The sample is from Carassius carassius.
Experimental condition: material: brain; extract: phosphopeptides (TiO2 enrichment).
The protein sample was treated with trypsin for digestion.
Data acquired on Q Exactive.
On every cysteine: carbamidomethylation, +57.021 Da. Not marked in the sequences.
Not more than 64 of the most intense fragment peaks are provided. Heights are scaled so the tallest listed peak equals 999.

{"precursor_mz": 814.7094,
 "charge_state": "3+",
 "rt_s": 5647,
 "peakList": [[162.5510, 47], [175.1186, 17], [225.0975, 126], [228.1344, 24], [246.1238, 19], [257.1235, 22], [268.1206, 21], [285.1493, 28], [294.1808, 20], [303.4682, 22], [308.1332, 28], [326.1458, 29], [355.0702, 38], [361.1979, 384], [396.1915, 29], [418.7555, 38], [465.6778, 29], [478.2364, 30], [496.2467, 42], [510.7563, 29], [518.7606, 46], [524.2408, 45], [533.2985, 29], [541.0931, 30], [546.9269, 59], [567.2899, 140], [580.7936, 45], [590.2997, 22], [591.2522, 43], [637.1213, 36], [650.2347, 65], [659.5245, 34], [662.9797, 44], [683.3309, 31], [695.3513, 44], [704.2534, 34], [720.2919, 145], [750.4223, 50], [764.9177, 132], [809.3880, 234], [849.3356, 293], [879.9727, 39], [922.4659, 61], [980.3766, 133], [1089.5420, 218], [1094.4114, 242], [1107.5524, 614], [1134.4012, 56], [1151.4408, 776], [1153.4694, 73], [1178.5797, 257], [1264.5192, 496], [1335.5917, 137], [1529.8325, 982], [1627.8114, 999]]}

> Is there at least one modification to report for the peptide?
Modifications to report: none.

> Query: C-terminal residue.
Arginine, R.

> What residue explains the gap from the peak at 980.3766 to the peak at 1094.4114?
With a residue mass of 114.0429, asparagine (N) matches the gap of 114.0348.

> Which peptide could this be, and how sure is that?
SHTVAAQGGINAALGNMEEDDWR (confidence 99%)

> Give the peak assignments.
| m/z | ion |
|---|---|
| 1151.4408 | y9 |
| 1107.5524 | b12 |
| 1264.5192 | y10 |
| 361.1979 | y2 |
| 849.3356 | y6 |
| 1178.5797 | b13 |
| 1094.4114 | y8 |
| 809.3880 | b9 |
| 1089.5420 | b12-H2O |
| 720.2919 | y5 |
| 567.2899 | b6 |
| 980.3766 | y7 |
| 225.0975 | b2 |
| 922.4659 | b10 |
| 1134.4012 | y9-NH3 |
| 518.7606 | b11^2 |
| 580.7936 | b13-H2O^2 |
| 695.3513 | b7 |
| 591.2522 | y4 |
| 496.2467 | b5 |
| 478.2364 | b5-H2O |
| 396.1915 | b9-H2O^2 |
| 326.1458 | b3 |
| 308.1332 | b3-H2O |
| 228.1344 | internal IN |
| 257.1235 | internal AQG |
| 175.1186 | y1 |

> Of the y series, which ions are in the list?
y1, y2, y4, y5, y6, y7, y8, y9 and y10.